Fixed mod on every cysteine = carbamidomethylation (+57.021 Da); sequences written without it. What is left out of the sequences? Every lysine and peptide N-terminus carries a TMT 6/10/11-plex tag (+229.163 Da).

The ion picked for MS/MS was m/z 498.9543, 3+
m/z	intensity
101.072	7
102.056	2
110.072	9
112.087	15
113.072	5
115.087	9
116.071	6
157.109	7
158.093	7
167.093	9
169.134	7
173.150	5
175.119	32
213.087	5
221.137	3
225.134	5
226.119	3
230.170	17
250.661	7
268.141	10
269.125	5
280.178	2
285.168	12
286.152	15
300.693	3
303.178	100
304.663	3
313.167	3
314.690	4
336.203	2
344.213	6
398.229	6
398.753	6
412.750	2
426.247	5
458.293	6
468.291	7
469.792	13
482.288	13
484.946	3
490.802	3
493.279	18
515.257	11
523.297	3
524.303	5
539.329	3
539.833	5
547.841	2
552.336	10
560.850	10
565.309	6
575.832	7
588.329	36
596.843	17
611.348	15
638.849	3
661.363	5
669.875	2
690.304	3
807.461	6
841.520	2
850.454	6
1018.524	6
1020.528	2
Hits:
1) NRQPVRPDQR (prob. 0.99)
Chemical formula: C59[13C]4H108N23[15N]O18
Monoisotopic mass: 1493.8378 Da
Explained intensity: 65%
Backbone bonds with an ion: 8 of 9
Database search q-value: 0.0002
Residues whose order the peaks leave open: P4-V5
Interpreted peaks:
- 175.12: y1
- 303.18: y2
- 515.26: y4
- 344.21: b1
- 250.66: b2++
- 314.69: b3++
- 412.75: b5++
- 490.80: b6++
- 539.33: b7++
- 596.84: b8++
- 157.11: y1-H2O
- 158.09: y1-NH3
- 285.17: y2-H2O
- 286.15: y2-NH3
- 850.45: y7-NH3
- 611.35: b3-NH3
- 807.46: b5-NH3
- 482.29: b6-NH3++
- 588.33: b8-NH3++
- 493.28: p-NH3+++
- 213.09: PD internal
- 226.12: QP internal
- 565.31: PVRPD internal
- 101.07: imm. Q
- 112.09: imm. R-NH3
- 230.17: intact tag

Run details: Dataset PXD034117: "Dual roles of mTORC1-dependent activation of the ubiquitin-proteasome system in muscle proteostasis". The sample comes from Mus musculus. Sample details: material: skeletal muscle. Proteins were cut into peptides with trypsin. Source instrument: Q Exactive HF.